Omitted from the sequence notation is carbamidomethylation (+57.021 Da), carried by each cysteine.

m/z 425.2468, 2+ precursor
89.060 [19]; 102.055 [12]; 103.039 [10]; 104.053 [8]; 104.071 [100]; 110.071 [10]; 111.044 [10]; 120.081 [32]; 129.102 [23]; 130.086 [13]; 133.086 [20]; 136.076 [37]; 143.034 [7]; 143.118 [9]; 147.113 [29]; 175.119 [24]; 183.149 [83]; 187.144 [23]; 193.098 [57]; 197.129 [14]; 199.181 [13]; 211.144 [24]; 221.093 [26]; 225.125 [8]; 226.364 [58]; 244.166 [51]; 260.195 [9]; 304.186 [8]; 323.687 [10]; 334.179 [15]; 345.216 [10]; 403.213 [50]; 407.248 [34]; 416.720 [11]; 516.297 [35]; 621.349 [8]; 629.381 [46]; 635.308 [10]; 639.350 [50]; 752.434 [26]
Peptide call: PIFFTPK - 0.98
Formula: C44H64N8O9
Calculated monoisotopic mass: 848.4796 Da
Error: -0.7 ppm
Backbone bonds with an ion: 5 of 6
From protein: Unconventional myosin-IXa (MYO9A, B2RTY4)
Position in protein: 1668-1674
Taxon: Homo sapiens
Neutral mass: 848.479 Da
Order not shown by the fragments: none
Peak assignments: 183.149 is a2 | 244.166 is y2 | 639.350 is y5 | 120.081 is imm(F) | 147.113 is y1 | 752.434 is y6 | 211.144 is b2 | 129.102 is y1-H2O | 130.086 is y1-NH3 | 345.216 is y3

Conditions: Origin (species): Homo sapiens. Sample conditions: strain: MCF7; material: cells; extract: pan-14-3-3 immunoprecipitation. Digestion of the proteins employed trypsin. Recorded with HCD fragmentation (instrument: Orbitrap Exploris 480).